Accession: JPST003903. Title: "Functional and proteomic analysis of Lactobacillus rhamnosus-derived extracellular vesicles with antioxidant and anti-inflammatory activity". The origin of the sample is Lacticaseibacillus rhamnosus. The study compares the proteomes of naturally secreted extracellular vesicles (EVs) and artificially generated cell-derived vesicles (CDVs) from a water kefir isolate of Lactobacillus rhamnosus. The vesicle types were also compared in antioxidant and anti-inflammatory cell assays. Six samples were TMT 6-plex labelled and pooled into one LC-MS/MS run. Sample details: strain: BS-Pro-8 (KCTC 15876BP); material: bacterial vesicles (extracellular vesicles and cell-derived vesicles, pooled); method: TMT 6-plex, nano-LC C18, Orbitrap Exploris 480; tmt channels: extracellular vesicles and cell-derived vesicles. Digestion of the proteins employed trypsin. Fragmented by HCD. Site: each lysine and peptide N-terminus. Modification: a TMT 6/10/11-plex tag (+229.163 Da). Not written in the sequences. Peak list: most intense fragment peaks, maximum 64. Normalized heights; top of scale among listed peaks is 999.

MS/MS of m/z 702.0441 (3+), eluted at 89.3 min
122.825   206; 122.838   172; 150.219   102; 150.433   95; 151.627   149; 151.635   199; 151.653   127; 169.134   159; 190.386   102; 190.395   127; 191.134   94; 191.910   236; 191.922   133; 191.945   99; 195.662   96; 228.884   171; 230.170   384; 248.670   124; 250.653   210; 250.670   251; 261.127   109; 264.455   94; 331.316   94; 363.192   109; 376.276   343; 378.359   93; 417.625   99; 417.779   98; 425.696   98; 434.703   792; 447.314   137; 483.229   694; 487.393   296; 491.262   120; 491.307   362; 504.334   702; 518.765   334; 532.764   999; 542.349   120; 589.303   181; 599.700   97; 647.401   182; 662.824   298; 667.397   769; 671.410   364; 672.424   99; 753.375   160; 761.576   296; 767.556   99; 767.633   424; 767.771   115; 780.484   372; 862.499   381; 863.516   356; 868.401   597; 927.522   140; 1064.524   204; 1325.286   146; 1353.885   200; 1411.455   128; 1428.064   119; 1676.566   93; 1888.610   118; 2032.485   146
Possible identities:
1. EHEQDPVIM(ox)LYGAK | confident
Modified residues: oxidation on M9
Calculated monoisotopic mass: 2103.1076 Da
Share of listed intensity explained: 49%
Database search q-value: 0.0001
Measured neutral mass: 2103.110 Da
Order taken from the database: E1-Q4
Interpreted peaks: 532.764 b7^2, 434.703 b5^2, 667.397 y4, 504.334 y3, 483.229 b6^2, 868.401 b5, 230.170 cleaved tag, 780.484 y5, 863.516 y6-CH4SO, 376.276 y1, 662.824 b9^2, 1064.524 b7, 589.303 b8^2, 753.375 b4, 927.522 y6, 447.314 y2, 261.127 internal IM(ox), 425.696 b5-H2O^2